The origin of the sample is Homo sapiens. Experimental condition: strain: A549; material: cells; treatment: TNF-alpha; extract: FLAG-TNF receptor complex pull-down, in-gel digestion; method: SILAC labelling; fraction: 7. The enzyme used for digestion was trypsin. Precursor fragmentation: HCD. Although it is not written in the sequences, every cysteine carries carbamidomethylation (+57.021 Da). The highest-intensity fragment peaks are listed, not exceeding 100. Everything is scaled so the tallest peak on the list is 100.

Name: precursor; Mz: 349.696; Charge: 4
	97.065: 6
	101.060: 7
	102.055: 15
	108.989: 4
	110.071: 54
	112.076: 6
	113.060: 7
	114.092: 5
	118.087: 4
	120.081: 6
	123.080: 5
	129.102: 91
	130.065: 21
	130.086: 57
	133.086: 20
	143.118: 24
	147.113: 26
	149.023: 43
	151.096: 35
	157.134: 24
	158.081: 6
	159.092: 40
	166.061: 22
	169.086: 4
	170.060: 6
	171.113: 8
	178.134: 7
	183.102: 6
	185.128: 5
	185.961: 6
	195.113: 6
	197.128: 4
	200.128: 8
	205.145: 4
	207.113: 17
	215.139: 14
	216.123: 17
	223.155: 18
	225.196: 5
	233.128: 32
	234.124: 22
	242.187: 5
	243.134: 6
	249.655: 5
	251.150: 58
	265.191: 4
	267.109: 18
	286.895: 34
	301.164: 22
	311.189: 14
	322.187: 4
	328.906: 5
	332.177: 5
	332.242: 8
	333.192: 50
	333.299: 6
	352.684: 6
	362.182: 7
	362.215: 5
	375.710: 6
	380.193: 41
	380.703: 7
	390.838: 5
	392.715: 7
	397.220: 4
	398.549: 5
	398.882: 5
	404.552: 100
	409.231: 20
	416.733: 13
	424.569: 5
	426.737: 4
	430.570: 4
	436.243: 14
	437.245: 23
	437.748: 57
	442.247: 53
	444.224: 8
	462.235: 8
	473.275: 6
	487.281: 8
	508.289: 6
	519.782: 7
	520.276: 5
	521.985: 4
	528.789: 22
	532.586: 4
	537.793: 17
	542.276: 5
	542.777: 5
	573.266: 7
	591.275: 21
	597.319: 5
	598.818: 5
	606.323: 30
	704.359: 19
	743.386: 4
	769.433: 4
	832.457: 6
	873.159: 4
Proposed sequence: ALHELKLEEWK
Estimated confidence: 0.99
Chemical formula: C65H102N16O18; Matched intensity: 47%; Bonds covered: 10 of 10; Protein match: Complex I assembly factor TIMMDC1, mitochondrial (TIMMDC1, Q9NPL8); Protein's organism: Homo sapiens; Measured neutral mass: 1394.755 Da; Order taken from the database: none
Marked peaks: {"y1": 147.113, "y2": 333.192, "y3": 462.235, "y4": 591.275, "y5": 704.359, "y5 2+": 352.684, "y6": 832.457, "y6 2+": 416.733, "y7 2+": 473.275, "y8 2+": 537.793, "y9 2+": 606.323, "y9 3+": 404.552, "y10 3+": 442.247, "b2": 185.128, "b3": 322.187, "y1-H2O": 129.102, "y1-NH3": 130.086, "y3-H2O": 444.224, "y4-H2O": 573.266, "y8-H2O 2+": 528.789, "y9-H2O 2+": 597.319, "a2": 157.134, "int LHE-H2O": 362.182, "int LHE": 380.193, "int HELK": 508.289, "imm. E": 102.055, "imm. H": 110.071, "imm. W": 159.092}